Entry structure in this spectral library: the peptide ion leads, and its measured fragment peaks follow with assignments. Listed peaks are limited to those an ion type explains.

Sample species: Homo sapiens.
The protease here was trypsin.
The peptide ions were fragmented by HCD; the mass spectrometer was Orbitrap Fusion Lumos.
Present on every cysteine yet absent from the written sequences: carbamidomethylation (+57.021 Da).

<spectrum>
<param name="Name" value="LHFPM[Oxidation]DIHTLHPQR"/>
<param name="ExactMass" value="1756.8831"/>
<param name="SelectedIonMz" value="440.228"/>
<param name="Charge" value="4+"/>
<mz_array>120.081 175.119 200.619 223.156 226.119 239.115 251.151 257.141 269.149 285.136 296.832 303.179 334.528 360.125 366.179 376.214 383.206 398.220 400.232 435.740 444.745 454.234 507.194 537.292 558.803 600.321 632.320 650.378 751.424 757.336 888.481</mz_array>
<intensity_array>38 31 56 23 7 8 100 18 7 26 10 17 8 9 21 9 7 42 75 23 18 21 7 29 9 11 9 17 17 9 7</intensity_array>
<label>"imm(F)" "y(1)" "y(3)(2+)" "a(2)" "int. PQ" "int. HT" "b(2)" "int. HF-28" "y(4)(2+)" "int. HF" "y(7)(3+)" "y(2)" "y(8)(3+)" "int. PM[Oxidation]D" "int. DIH" "y(6)(2+)" "y(3)-17" "b(3)" "y(3)" "y(7)-18(2+)" "y(7)(2+)" "y(11)(3+)" "int. FPM[Oxidation]D" "y(4)" "y(9)(2+)" "y(10)-64(2+)" "y(10)(2+)" "y(5)" "y(6)" "b(6)" "y(7)"</label>
</spectrum>
Match probability: 0.99

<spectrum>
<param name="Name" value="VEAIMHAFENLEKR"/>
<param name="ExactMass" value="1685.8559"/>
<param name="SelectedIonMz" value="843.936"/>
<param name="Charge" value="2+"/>
<mz_array>175.119 201.124 209.103 229.119 241.113 269.108 300.156 303.215 314.172 385.246 413.241 544.282 572.302 637.822 653.351 659.387 681.343 694.363 724.381 729.884 752.379 788.432 794.408 835.430 899.445 935.498 989.502 1006.536 1028.490 1126.568 1143.593 1274.636 1384.660 1458.745 1512.761</mz_array>
<intensity_array>29 10 7 35 4 5 66 32 11 23 22 7 38 31 13 18 27 13 6 32 24 14 9 12 5 59 7 98 7 6 100 46 12 9 7</intensity_array>
<label>"y(1)" "a(2)" "int. HA" "b(2)" "int. MH-28" "int. MH" "b(3)" "y(2)" "int. EAI" "a(4)" "b(4)" "b(5)" "y(9)(2+)" "y(10)(2+)" "a(6)" "y(5)" "b(6)" "y(11)(2+)" "a(7)" "y(12)(2+)" "b(7)" "y(6)" "y(13)(2+)" "parent-17(2+)" "b(8)" "y(7)" "y(8)-17" "y(8)" "b(9)" "y(9)-17" "y(9)" "y(10)" "b(12)" "y(12)" "b(13)"</label>
</spectrum>
Match probability: 0.99

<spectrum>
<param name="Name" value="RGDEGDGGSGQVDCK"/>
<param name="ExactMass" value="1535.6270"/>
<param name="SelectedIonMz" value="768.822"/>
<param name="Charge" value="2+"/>
<mz_array>129.103 130.087 147.113 307.144 329.158 422.173 508.709 630.251 662.257 759.824 760.314 907.398 1016.417 1230.503</mz_array>
<intensity_array>20 14 20 100 24 27 21 69 43 26 22 41 32 92</intensity_array>
<label>"y(1)-18" "y(1)-17" "y(1)" "y(2)" "b(3)" "y(3)" "b(11)(2+)" "b(6)" "y(13)(2+)" "parent-18(2+)" "parent-17(2+)" "y(9)" "b(11)" "b(13)"</label>
</spectrum>
Match probability: 0.99